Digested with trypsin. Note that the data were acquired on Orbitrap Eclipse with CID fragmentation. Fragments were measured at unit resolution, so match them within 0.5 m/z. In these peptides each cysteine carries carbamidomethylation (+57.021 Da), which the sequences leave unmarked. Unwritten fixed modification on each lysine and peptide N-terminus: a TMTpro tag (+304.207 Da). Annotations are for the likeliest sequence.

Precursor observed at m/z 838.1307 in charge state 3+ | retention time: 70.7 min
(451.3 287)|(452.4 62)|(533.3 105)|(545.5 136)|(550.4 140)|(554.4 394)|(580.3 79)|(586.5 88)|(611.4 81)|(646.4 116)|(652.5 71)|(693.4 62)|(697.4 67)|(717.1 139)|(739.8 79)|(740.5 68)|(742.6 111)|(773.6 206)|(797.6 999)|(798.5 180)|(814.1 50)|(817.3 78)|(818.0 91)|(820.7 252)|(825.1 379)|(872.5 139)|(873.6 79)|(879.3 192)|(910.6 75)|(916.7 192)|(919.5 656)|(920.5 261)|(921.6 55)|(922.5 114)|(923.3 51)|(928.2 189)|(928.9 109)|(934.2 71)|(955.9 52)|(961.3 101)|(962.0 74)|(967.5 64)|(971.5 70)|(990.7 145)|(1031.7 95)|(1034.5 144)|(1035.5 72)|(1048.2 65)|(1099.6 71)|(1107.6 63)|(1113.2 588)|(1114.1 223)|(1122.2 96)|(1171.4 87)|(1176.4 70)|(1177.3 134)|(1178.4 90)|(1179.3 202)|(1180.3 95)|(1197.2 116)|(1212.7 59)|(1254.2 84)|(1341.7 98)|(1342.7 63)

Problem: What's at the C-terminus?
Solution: K, lysine.

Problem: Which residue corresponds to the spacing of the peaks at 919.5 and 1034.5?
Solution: The gap amounts to 115.0; the matching residue is aspartate (D) at residue mass 115.0.

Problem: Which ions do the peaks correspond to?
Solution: 451.3: y1 +K, 580.3: y2 +E, 693.4: y3 +L, 919.5: y5 +PE, 1034.5: y6 +D, 586.5: y7 2+ +H, 934.2: y13 2+, 990.7: y14 2+ +L, 1048.2: y15 2+ +D, 533.3: b2 +ID, 646.4: b3 +L, 872.5: b5 +PE, 971.5: b6 +V, 1099.6: b7 +Q, 1212.7: b8 +I, 1341.7: b9 +E, 739.8: b10 2+ +H, 797.6: b11 2+ +D, 910.6: b13 2+ +PE, 967.5: b14 2+ +L, 1031.7: b15 2+ +E, 452.4: y1 isotope, 873.6: b5 isotope, 920.5: y5 isotope, 1035.5: y6 isotope, 1342.7: b9 isotope

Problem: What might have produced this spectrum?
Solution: IDLPEVQIEHDPELEK
Chance of being right: 99%

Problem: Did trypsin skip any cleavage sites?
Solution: None.